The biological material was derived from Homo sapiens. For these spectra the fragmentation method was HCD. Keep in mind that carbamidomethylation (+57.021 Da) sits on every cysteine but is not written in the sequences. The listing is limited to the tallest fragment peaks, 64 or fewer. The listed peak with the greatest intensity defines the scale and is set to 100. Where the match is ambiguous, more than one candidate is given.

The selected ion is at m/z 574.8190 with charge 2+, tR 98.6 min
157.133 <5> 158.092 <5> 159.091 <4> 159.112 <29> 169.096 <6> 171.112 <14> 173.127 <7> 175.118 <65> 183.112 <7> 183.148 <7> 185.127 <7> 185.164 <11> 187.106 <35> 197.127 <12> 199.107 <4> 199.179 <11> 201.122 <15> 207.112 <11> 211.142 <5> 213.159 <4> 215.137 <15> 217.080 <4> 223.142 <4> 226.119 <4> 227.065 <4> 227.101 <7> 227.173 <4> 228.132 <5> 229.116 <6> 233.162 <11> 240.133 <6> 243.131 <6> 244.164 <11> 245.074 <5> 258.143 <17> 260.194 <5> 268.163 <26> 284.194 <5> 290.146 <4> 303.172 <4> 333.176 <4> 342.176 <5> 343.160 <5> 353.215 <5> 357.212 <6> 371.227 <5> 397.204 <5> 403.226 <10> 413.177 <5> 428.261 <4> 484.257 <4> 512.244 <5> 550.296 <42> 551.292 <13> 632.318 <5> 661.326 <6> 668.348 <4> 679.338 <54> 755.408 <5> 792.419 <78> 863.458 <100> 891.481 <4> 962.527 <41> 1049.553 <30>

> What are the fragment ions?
{"y1 +R": 175.118, "y2 +D": 290.146, "y3 +L": 403.226, "y4 +F": 550.296, "y5 +E": 679.338, "y6 +L": 792.419, "y7 +A": 863.458, "y8 +V": 962.527, "y9 +S": 1049.553, "b2 +VS": 187.106, "b4 +VA": 357.212, "y1-NH3": 158.092, "y5-H2O": 661.326, "b2-H2O": 169.096, "b3-H2O": 268.163, "a2": 159.112, "int(AL-CO)": 157.133, "int(VA)": 171.112, "int(AL)": 185.127, "int(LD-CO)": 201.122, "int(LE-CO)": 215.137, "int(LD)": 229.116, "int(SVA-H2O)": 240.133, "int(LE)": 243.131, "int(SVA)": 258.143, "int(VAL)": 284.194, "int(SVAL)": 371.227}

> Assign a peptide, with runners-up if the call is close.
VSVALEFLDR
Reliability: near certain, 99%
Runners-up: none

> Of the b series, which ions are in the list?
b2 and b4.

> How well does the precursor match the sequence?
m/z (calc) = 574.8191; error = -0.2 ppm.

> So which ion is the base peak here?
The signal at m/z 863.458 corresponds to y7, namely the last 7 residues (ALEFLDR), charge 1+.

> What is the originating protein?
Filamin-A (FLNA, P21333), residues 107 to 116 (not unique: other genes encoding it, 1).